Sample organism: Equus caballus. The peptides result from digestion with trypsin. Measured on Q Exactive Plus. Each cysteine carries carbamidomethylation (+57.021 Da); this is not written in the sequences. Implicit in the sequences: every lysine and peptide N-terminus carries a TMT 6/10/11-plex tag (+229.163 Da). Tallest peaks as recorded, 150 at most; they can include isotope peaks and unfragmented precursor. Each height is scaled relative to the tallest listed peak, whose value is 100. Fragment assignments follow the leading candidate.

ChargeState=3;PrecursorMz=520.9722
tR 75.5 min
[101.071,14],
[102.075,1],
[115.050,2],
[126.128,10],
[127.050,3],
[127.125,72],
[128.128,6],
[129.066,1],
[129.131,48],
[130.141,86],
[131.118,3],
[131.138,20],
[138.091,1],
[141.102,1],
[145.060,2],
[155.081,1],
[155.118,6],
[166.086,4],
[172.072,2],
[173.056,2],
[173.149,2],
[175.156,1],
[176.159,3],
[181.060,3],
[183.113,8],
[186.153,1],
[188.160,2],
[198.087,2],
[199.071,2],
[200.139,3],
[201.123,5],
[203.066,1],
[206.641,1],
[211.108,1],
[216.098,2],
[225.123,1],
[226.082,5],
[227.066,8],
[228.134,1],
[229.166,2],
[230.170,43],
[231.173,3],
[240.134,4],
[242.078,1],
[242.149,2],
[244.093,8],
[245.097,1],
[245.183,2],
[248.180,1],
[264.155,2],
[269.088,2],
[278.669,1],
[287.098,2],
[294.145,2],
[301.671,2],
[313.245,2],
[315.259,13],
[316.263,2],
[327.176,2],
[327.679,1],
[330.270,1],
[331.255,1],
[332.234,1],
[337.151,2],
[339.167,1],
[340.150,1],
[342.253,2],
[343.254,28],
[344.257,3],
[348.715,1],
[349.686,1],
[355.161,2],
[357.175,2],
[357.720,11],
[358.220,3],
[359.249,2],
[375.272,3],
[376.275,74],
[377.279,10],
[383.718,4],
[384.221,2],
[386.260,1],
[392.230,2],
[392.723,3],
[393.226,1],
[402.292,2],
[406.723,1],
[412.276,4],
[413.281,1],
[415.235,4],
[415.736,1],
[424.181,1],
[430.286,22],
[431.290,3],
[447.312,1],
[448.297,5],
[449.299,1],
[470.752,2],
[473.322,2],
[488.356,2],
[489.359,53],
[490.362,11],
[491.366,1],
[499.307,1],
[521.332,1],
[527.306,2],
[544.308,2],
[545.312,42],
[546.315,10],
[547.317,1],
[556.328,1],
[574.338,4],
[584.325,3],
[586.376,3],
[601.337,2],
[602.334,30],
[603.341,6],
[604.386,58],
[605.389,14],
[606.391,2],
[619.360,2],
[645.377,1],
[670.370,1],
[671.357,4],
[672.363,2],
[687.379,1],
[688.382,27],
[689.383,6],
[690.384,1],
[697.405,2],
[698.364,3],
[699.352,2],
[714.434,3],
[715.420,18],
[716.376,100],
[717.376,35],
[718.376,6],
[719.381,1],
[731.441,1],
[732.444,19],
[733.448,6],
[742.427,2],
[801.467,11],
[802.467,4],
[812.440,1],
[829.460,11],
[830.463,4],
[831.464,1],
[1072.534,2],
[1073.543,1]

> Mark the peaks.
376.275 y1+, 489.359 y2+, 245.183 y2++, 604.386 y3+, 732.444 y4+, 343.254 b1+, 430.286 b2+, 545.312 b3+, 602.334 b4+, 716.376 b5+, 829.460 b6+, 359.249 y1-NH3+, 586.376 y3-H2O+, 714.434 y4-H2O+, 715.420 y4-NH3+, 357.720 y4-H2O++, 412.276 b2-H2O+, 527.306 b3-H2O+, 584.325 b4-H2O+, 698.364 b5-H2O+, 699.352 b5-NH3+, 812.440 b6-NH3+, 315.259 a1+, 402.292 a2+, 574.338 a4+, 688.382 a5+, 801.467 a6+, 145.060 internal N(+0.98)G-CO, 172.072 internal GN, 173.056 internal N(+0.98)G, 200.139 internal NI-CO, 203.066 internal SN(+0.98), 216.098 internal QD-CO, 228.134 internal NI, 242.149 internal IQ, 244.093 internal QD, 287.098 internal N(+0.98)GN, 357.175 internal IQD, 101.071 imm. Q, 230.170 cleaved tag, 126.128 reporter ion, 127.125 reporter ion, 128.128 reporter ion, 129.131 reporter ion, 130.141 reporter ion, 131.138 reporter ion, 102.075 imm. Q M+1, 231.173 cleaved tag M+1, 245.097 internal QD M+1, 316.263 a1+ M+1, 344.257 b1+ M+1, 358.220 y4-H2O++ M+1, 377.279 y1+ M+1, 413.281 b2-H2O+ M+1, 431.290 b2+ M+1, 490.362 y2+ M+1, 491.366 y2+ M+2, 546.315 b3+ M+1, 547.317 b3+ M+2, 603.341 b4+ M+1, 605.389 y3+ M+1, 606.391 y3+ M+2, 689.383 a5+ M+1, 690.384 a5+ M+2, 717.376 b5+ M+1, 718.376 b5+ M+2, 719.381 b5+ M+3, 733.448 y4+ M+1, 802.467 a6+ M+1, 830.463 b6+ M+1, 831.464 b6+ M+2

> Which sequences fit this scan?
ISN(+0.98)GNIQDLK
Certainty: 99%

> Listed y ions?
y1, y2, y3 and y4.

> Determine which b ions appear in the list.
b1, b2, b3, b4, b5 and b6.

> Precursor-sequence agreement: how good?
The calculated m/z equals 520.9714; accordingly, the error equals +1.5 ppm.

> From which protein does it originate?
BPI fold containing family A member 2 (BPIFA2, F7DU87), residues 104 to 113; number of other genes with the same peptide: 1.